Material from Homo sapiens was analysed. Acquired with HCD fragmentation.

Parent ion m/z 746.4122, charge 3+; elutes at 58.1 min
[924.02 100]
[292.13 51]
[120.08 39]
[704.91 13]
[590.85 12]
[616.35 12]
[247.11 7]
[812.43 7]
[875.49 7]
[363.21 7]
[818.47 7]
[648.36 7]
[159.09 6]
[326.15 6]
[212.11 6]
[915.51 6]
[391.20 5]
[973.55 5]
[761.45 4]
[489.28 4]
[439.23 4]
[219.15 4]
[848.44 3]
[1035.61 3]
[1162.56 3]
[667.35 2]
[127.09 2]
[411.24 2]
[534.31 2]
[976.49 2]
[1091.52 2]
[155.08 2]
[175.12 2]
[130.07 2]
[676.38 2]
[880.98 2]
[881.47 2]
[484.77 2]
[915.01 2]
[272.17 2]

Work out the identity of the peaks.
[(120.08, "imm F"), (175.12, "y1"), (212.11, "int(PN)"), (292.13, "b3"), (326.15, "int(PNN)"), (363.21, "a4"), (391.20, "b4"), (439.23, "int(PNNI)"), (484.77, "y9²⁺"), (489.28, "y5"), (534.31, "y10²⁺"), (590.85, "y11²⁺"), (648.36, "y12²⁺"), (667.35, "int(PNNILD)"), (704.91, "y13²⁺"), (761.45, "y14²⁺"), (812.43, "y8"), (818.47, "y15²⁺"), (875.49, "y16²⁺"), (915.01, "y17-H2O²⁺"), (915.51, "y17-NH3²⁺"), (924.02, "y17²⁺"), (973.55, "y18²⁺")]

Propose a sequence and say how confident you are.
#1 SGFVPNNILDIVRPPESGLGR - 0.99

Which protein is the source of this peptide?
Epidermal growth factor receptor kinase substrate 8 (EPS8, Q12929), residues 577 to 597.

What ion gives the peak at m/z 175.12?
You are looking at y1 at m/z 175.12, which corresponds to the last residue (R), charge 1+.

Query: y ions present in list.
y1, y5, y8, y9, y10, y11, y12, y13, y14, y15, y16, y17 and y18.